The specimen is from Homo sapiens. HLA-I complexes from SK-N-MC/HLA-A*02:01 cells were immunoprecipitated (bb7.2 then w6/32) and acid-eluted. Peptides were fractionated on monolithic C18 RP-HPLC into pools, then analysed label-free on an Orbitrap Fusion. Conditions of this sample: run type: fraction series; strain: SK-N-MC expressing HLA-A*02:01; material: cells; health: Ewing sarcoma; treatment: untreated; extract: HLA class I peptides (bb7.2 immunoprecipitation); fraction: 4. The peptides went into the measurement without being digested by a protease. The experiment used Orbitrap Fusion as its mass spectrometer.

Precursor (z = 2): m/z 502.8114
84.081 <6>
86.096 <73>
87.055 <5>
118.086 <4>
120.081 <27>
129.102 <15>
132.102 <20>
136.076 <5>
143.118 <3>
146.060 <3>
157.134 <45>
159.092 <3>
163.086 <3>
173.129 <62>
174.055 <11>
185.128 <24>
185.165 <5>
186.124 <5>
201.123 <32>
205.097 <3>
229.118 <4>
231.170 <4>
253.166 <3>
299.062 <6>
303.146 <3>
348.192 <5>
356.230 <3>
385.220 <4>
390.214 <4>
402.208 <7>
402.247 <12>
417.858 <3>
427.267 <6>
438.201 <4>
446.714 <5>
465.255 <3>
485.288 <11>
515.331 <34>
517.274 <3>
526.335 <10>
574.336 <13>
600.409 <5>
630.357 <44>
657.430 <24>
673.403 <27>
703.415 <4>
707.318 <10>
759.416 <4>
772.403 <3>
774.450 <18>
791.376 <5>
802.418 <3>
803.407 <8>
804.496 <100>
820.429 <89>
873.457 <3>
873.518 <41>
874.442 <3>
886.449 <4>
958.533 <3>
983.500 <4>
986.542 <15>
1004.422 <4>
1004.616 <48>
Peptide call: SLFGGKIAVL
Est. probability: 99%
Modifications: none
Precursor error: +1.6 ppm
Intensity explained: 57%
Bond coverage: 6 of 9
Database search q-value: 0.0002
Protein: WD repeat-containing protein 27 (WDR27, A2RRH5)
Organism: Homo sapiens
Annotation: 84.081 (imm(K-NH3)) | 86.096 (imm(L/I)) | 120.081 (imm(F)) | 132.102 (y1+) | 157.134 (internal IA-CO) | 173.129 (a2+) | 185.128 (internal IA) | 186.124 (internal GK) | 201.123 (b2+) | 205.097 (internal FG) | 231.170 (y2+) | 348.192 (b3+) | 356.230 (internal GGKI) | 390.214 (internal FGGK) | 600.409 (y6+) | 657.430 (y7+) | 703.415 (b7+) | 774.450 (b8+) | 804.496 (y8+) | 873.518 (b9+) | 1004.616 (prec+)